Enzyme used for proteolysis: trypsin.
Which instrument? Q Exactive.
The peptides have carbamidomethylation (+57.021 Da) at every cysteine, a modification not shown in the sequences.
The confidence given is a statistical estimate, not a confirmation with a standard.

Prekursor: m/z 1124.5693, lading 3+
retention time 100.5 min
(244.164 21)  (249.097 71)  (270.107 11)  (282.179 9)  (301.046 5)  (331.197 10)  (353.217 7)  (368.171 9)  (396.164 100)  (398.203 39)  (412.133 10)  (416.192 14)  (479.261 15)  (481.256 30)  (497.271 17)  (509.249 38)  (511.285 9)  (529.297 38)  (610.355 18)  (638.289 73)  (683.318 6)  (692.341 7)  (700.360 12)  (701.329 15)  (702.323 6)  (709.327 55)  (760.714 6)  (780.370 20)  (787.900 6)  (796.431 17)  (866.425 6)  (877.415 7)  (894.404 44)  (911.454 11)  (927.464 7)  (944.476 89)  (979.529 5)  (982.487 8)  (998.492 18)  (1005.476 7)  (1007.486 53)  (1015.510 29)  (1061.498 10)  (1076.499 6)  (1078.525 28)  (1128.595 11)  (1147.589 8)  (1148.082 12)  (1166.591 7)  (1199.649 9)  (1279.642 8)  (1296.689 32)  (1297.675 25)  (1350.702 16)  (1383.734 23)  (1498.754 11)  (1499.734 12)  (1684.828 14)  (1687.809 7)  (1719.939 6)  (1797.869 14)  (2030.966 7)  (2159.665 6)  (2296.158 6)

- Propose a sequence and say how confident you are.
  (pyro)-QHFLEAANLAPGDKVIWDSPALAPFGNPTSPK
Assignment confidence: very strong, 99%

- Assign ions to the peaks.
  - 244.164: y2
- 249.097: b2
- 270.107: internal-PGD
- 282.179: internal-LAP
- 331.197: y3
- 353.217: internal-PALA
- 368.171: a3
- 396.164: b3
- 398.203: internal-PGDK
- 416.192: internal-PFGN
- 481.256: a4
- 497.271: internal-PGDKV
- 509.249: b4
- 511.285: y5-H2O
- 529.297: y5
- 610.355: internal-PGDKVI
- 638.289: b5
- 700.360: y7
- 709.327: b6
- 780.370: b7
- 787.900: b15(2+)
- 894.404: b8
- 927.464: y9-NH3
- 944.476: y9
- 998.492: y10-NH3
- 1007.486: b9
- 1015.510: y10
- 1061.498: b10-NH3
- 1078.525: b10
- 1128.595: y11
- 1147.589: y22(2+)
- 1148.082: y22(2+) 13C
- 1199.649: y12
- 1296.689: y13
- 1383.734: y14
- 1498.754: y15
- 1684.828: y16

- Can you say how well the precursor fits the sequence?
  A theoretical m/z of 1124.5735 puts the error at -3.7 ppm.